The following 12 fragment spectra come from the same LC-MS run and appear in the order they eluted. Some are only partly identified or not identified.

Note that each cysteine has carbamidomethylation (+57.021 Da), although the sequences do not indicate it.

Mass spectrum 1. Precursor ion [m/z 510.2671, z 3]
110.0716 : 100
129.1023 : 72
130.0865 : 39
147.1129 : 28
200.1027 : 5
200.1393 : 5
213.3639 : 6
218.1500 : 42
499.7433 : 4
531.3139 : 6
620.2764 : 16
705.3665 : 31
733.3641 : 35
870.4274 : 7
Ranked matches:
1. RYNEGIHQAIEAK	confident, 99%
Explained intensity: 99%; Cleavages seen: 6 of 12; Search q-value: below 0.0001
Peak labels: 110.07 immonium H | 129.10 y1-H2O | 130.09 y1-NH3 | 147.11 y1 | 200.10 int(QA) | 200.14 y2-H2O | 218.15 y2 | 499.74 b8^2 | 531.31 y5 | 620.28 b5 | 705.37 a6 | 733.36 b6 | 870.43 b7

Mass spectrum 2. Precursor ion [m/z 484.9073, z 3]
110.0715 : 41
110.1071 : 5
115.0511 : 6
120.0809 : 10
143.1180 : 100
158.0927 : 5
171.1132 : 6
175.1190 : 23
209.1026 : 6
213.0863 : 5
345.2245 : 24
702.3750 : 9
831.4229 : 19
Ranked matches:
1. GLGGEAHELEDGIR	fairly confident, 90%
Explained intensity: 92%; Cleavages seen: 5 of 13; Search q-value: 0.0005
Peak labels: 110.07 immonium H | 115.05 int(GG) | 143.12 a2 | 158.09 y1-NH3 | 171.11 b2 | 175.12 y1 | 209.10 int(AH) | 345.22 y3 | 702.38 y6 | 831.42 y7

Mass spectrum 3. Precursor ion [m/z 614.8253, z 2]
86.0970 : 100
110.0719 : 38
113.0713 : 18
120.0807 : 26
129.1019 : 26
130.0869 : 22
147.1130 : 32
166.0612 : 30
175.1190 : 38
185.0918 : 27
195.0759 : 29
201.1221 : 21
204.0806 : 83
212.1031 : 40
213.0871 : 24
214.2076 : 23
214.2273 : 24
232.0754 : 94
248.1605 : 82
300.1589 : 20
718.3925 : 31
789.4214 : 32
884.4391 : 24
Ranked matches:
1. NPDIAVEIETK	confident, 99%
Explained intensity: 47%; Cleavages seen: 4 of 10; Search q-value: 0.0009
Peak labels: 86.10 immonium L/I | 129.10 y1-H2O | 130.09 y1-NH3 | 147.11 y1 | 185.09 int(PD-CO) | 195.08 b2-NH3 | 212.10 b2 | 213.09 int(PD) | 248.16 y2 | 718.39 y6

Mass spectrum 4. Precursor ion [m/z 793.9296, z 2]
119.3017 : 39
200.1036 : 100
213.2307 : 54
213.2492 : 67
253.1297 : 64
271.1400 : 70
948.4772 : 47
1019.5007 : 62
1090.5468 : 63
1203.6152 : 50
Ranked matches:
1. QAAILAAGGSITQETR	fairly confident, 90%
Explained intensity: 74%; Cleavages seen: 6 of 15; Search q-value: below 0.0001
Peak labels: 200.10 b2 | 253.13 b3-H2O | 271.14 b3 | 948.48 y9 | 1019.50 y10 | 1090.55 y11 | 1203.62 y12

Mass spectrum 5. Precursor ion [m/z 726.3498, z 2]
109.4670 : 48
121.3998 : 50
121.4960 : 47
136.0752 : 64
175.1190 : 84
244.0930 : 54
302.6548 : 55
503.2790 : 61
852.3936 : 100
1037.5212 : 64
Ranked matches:
1. ATDGAALYADAWAR	tentative, 60%
Peak labels: 136.08 immonium Y | 175.12 y1 | 244.09 int(DGA) | 503.28 y4 | 852.39 y7

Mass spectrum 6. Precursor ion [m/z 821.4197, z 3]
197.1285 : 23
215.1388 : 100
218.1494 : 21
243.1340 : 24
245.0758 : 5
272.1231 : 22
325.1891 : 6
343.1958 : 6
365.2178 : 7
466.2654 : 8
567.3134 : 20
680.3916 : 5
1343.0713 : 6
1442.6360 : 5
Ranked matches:
1. EIVDGVIDNRDAIDEQITTFAK	fairly confident, 90%
Explained intensity: 87%; Cleavages seen: 6 of 21; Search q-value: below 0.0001
Peak labels: 215.14 a2 | 218.15 y2 | 243.13 b2 | 245.08 int(DE) | 272.12 int(VDG) | 325.19 int(QIT-H2O) | 343.20 int(QIT) | 365.22 y3 | 466.27 y4 | 567.31 y5 | 680.39 y6

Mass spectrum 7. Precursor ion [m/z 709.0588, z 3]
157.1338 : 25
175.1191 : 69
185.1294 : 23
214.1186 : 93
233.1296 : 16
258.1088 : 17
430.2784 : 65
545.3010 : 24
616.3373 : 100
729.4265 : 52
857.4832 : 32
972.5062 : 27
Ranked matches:
1. AAALANKELGTLDGAIADAIAR	fairly confident, 90%
Explained intensity: 97%; Cleavages seen: 8 of 21; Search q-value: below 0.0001
Peak labels: 157.13 int(AL-CO) | 175.12 y1 | 185.13 int(AL) | 214.12 b3 | 258.11 int(ADA) | 430.28 y4 | 545.30 y5 | 616.34 y6 | 729.43 y7 | 857.48 y9 | 972.51 y10

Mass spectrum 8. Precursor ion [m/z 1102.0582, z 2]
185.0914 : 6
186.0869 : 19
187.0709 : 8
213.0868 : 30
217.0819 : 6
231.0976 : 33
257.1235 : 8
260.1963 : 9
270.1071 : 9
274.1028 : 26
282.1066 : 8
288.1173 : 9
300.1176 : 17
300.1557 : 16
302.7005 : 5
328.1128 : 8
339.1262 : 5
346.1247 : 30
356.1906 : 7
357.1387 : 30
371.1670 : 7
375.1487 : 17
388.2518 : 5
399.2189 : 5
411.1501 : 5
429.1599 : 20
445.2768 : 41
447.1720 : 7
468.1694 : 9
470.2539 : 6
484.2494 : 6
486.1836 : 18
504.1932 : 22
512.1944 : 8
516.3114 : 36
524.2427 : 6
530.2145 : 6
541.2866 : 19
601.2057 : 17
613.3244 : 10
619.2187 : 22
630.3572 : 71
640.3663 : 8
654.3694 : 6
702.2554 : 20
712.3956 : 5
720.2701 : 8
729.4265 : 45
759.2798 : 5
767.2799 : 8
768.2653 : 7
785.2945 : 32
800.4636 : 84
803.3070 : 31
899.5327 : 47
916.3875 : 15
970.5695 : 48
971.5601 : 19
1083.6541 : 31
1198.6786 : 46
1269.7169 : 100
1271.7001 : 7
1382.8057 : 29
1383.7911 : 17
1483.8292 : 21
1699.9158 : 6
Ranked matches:
1. SGETEDTTIADLAVAVNAGQIK	confident, 99%
Explained intensity: 81%; Cleavages seen: 18 of 21; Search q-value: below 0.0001; Source protein: Enolase (eno, A0A147EVE7); Residues: 365-386
Peak labels: 186.09 int(NA) | 187.07 int(GE) | 213.09 int(ET-H2O) | 217.08 int(DT) | 231.10 int(ET) | 257.12 int(AGQ) | 260.20 y2 | 270.11 int(GET-H2O) | 274.10 b3 | 288.12 int(GET) | 300.16 int(IAD) | 328.11 int(TED-H2O) | 346.12 int(TED) | 356.19 int(AVNA) | 357.14 b4-H2O | 371.17 int(NAGQ) | 375.15 b4 | 388.25 y3 | 445.28 y4 | 447.17 int(TEDT) | 486.18 b5-H2O | 504.19 b5 | 516.31 y5 | 601.21 b6-H2O | 613.32 y6-NH3 | 619.22 b6 | 630.36 y6 | 702.26 b7-H2O | 712.40 y7-NH3 | 720.27 b7 | 729.43 y7 | 800.46 y8 | 803.31 b8-H2O | 899.53 y9 | 916.39 b9-H2O | 970.57 y10 | 1083.65 y11 | 1198.68 y12 | 1269.72 y13 | 1382.81 y14 | 1483.83 y15 | 1699.92 y17

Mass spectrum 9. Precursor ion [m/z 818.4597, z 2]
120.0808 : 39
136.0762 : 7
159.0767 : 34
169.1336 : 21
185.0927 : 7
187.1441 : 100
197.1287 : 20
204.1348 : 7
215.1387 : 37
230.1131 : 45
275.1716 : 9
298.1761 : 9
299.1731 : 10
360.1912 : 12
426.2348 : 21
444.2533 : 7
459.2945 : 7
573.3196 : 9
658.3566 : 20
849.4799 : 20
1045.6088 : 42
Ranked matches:
1. TLTGAFPVYLNAIAGK	fairly confident, 90%
Explained intensity: 92%; Cleavages seen: 7 of 15; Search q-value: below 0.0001
Peak labels: 120.08 immonium F | 136.08 immonium Y | 159.08 int(TG) | 187.14 a2 | 197.13 b2-H2O | 204.13 y2 | 215.14 b2 | 230.11 int(TGA) | 275.17 y3 | 298.18 b3-H2O | 299.17 int(LNA) | 360.19 int(PVY) | 426.23 b5-H2O | 444.25 b5 | 459.29 y5 | 658.36 int(PVYLNA) | 849.48 y8 | 1045.61 y10

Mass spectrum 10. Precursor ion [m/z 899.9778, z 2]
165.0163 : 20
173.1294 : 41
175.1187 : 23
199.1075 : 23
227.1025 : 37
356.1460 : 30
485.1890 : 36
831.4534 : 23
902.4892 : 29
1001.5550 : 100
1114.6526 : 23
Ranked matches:
1. TVPEEEIVATLIEEAR	fairly confident, 90%
Explained intensity: 95%; Cleavages seen: 5 of 15; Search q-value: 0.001
Peak labels: 173.13 a2 | 175.12 y1 | 199.11 int(PE-CO) | 227.10 int(PE) | 356.15 int(PEE) | 485.19 int(PEEE) | 831.45 y7 | 902.49 y8 | 1001.56 y9 | 1114.65 y10

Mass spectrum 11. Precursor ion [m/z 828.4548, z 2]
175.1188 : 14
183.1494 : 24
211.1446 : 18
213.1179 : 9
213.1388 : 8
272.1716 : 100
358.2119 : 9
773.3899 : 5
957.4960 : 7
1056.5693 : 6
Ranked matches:
1. ELPLFVALDGITDPR	fairly confident, 90%
Explained intensity: 89%; Cleavages seen: 4 of 14; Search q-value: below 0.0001
Peak labels: 175.12 y1 | 183.15 int(LP-CO) | 211.14 int(LP) | 272.17 y2 | 358.21 int(PLF) | 957.50 y9 | 1056.57 y10

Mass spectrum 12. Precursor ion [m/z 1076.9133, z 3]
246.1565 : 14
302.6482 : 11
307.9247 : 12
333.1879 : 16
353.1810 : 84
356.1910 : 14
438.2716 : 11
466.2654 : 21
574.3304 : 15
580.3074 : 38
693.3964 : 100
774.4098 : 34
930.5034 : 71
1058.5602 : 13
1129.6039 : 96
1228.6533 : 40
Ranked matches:
1. (-17.03)-QIQLNILEVKNPEADAQLVAQGVAEQLSAR	fairly confident, 90%
Explained intensity: 96%; Cleavages seen: 12 of 29; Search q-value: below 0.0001; Source protein: Small ribosomal subunit protein uS3 (rpsC, A0A2T7WQT6); Residues: 102-131
Peak labels: 246.16 y2 | 333.19 y3 | 353.18 b3 | 356.19 int(QLN) | 438.27 a4 | 466.27 b4 | 574.33 y5 | 580.31 b5 | 693.40 b6 | 774.41 y7 | 930.50 y9 | 1058.56 y10 | 1129.60 y11 | 1228.65 y12

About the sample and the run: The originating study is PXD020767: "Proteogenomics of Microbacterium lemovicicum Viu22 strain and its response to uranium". The sample derives from Microbacterium sp. LEw-1055. Sample details: strain: Viu22. The digestion used trypsin. Spectra from Q Exactive HF.